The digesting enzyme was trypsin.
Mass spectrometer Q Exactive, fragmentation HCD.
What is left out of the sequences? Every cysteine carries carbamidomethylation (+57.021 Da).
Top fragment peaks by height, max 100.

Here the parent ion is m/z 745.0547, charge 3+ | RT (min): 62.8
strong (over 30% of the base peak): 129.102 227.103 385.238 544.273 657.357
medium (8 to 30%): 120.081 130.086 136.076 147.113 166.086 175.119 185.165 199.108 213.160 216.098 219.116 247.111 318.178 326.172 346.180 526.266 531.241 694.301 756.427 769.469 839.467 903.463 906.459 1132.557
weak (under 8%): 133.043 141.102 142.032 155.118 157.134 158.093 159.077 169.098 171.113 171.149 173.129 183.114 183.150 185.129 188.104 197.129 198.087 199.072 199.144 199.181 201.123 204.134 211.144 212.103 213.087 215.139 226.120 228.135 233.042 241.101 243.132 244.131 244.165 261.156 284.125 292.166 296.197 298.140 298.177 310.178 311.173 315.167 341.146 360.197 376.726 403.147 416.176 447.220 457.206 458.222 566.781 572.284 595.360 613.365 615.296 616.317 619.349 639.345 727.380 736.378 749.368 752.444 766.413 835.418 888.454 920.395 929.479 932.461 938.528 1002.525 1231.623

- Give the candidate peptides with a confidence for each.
  VLYKDSEAPEVVM(+15.99)VLPEGGGK (prob. 99%)

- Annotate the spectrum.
  544.273 is y6; 129.102 is y1-H2O; 227.103 is internal PE; 657.357 is y7; 318.178 is y4; 136.076 is imm. Y; 906.459 is b8; 1132.557 is b10; 247.111 is internal VM(+15.99); 147.113 is y1; 185.165 is a2; 756.427 is y8; 199.108 is internal PE-CO; 326.172 is internal PEV; 839.467 is y9-CH4SO; 213.160 is b2; 346.180 is internal VVM(+15.99); 903.463 is y9; 130.086 is y1-NH3; 219.116 is internal VM(+15.99)-CO; 526.266 is y6-H2O; 360.197 is internal M(+15.99)VL; 566.781 is b10^2; 447.220 is y5; 183.150 is internal LP-CO; 211.144 is internal LP; 292.166 is internal YK; 1002.525 is y10; 888.454 is b8-H2O; 244.131 is y3-NH3; 204.134 is y2; 619.349 is b5; 938.528 is y10-CH4SO; 1231.623 is b11; 261.156 is y3; 403.147 is internal DSEA; 169.098 is internal AP; 835.418 is b7; 341.146 is internal PEGG; 199.144 is internal VV; 284.125 is internal PEG; 639.345 is y7-H2O; 171.149 is internal VV-CO; 310.178 is b5^2; 141.102 is internal AP-CO; 298.140 is internal EAP; 616.317 is b11^2

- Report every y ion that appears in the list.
  y1, y2, y3, y4, y5, y6, y7, y8, y9 and y10.

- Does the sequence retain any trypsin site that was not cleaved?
  1 left uncut: after K4.

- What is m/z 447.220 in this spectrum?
  It is y5 at m/z 447.220: the last 5 residues (EGGGK), charge 1+.

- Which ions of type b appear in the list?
  b2, b5, b7, b8, b10 and b11.